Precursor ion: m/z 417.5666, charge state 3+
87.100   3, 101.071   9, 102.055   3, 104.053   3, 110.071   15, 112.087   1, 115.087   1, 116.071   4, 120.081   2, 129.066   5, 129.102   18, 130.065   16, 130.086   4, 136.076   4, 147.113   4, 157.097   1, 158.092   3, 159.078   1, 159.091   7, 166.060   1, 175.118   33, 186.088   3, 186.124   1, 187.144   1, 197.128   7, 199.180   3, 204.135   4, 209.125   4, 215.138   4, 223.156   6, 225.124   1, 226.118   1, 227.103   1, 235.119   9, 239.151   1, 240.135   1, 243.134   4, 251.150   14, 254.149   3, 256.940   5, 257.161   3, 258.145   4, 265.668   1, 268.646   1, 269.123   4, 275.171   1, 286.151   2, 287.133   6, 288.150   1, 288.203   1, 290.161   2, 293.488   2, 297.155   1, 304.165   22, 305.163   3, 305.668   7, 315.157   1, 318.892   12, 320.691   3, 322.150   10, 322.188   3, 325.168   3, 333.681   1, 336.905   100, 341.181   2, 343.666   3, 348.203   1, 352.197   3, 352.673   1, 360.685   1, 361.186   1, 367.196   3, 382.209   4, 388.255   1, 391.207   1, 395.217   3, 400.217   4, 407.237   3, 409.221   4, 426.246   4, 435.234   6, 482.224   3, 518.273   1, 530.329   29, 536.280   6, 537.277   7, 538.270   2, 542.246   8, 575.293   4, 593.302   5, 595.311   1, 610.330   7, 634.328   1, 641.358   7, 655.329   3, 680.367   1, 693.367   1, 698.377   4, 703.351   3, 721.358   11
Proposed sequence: SPHLTGQILER (0.99)
Mods: none
Elemental formula: C54H91N17O17
Calculated monoisotopic mass: 1249.6779 Da
Error: +0.1 ppm
Intensity explained: 38%
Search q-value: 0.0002
Protein match: Conserved oligomeric Golgi complex subunit 2 (XELAEV_18029057mg, A0A974HH98)
Residues: 161-171
Organism: Xenopus laevis
Order not shown by the fragments: S1-H3
Fragment annotation: 175.118 (y_1 +R), 304.165 (y_2 +E), 209.125 (y_3++ +L), 530.329 (y_4 +I), 265.668 (y_4++), 322.150 (b_3 +SPH), 435.234 (b_4 +L), 536.280 (b_5 +T), 268.646 (b_5++), 593.302 (b_6 +G), 297.155 (b_6++), 721.358 (b_7 +Q), 361.186 (b_7++), 158.092 (y_1-NH3), 286.151 (y_2-H2O), 287.133 (y_2-NH3), 400.217 (y_3-NH3), 641.358 (y_5-NH3), 320.691 (y_5-H2O++), 698.377 (y_6-NH3), 518.273 (b_5-H2O), 575.293 (b_6-H2O), 288.150 (b_6-H2O++), 703.351 (b_7-H2O), 352.673 (b_7-NH3++), 157.097 (a_2), 407.237 (a_4), 693.367 (a_7), 348.203 (internal-PHL), 352.197 (internal-HLT), 409.221 (internal-HLTG), 634.328 (internal-PHLTGQ), 101.071 (imm Q), 102.055 (imm E), 110.071 (imm H), 112.087 (imm R-NH3)

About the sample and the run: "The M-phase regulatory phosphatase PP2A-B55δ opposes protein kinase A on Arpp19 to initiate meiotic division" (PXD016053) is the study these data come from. The sample originates from Xenopus laevis. The proteins were cleaved with trypsin. MS instrument: Q Exactive Plus.